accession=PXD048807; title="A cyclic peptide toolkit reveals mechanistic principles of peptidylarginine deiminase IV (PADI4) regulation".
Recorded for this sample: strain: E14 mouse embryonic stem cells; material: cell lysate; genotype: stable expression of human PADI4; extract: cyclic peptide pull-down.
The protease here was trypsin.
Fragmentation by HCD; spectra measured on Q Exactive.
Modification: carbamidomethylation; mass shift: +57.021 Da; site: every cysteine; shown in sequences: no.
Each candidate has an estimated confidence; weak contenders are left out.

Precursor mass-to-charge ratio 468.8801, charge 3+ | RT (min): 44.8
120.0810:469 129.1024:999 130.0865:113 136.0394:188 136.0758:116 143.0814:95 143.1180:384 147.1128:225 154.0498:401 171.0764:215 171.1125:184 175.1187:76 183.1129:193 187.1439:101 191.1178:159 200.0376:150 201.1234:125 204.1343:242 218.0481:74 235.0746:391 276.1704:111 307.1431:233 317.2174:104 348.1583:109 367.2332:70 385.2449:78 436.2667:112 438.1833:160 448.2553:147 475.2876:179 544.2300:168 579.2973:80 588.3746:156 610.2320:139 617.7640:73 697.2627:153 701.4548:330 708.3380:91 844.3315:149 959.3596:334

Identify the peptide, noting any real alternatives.
1) VAFKDFSGDMCK [99%]

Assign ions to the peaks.
120.08 (immonium F); 129.10 (y1-H2O); 130.09 (y1-NH3); 143.12 (a2); 147.11 (y1); 171.11 (b2); 307.14 (y2); 438.18 (y3); 544.23 (y9^2+); 610.23 (y5); 617.76 (y10^2+); 697.26 (y6); 844.33 (y7); 959.36 (y8)

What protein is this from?
Nucleolar transcription factor 1 (Ubtf, P25976), residues 58 to 69.

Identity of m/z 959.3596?
The peak at m/z 959.3596 is y8: the last 8 residues (DFSGDMCK), charge 1+.

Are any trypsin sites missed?
Missed cleavage count: 1; located after K4.

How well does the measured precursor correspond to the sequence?
Computed m/z 468.8811, giving -2.1 ppm error.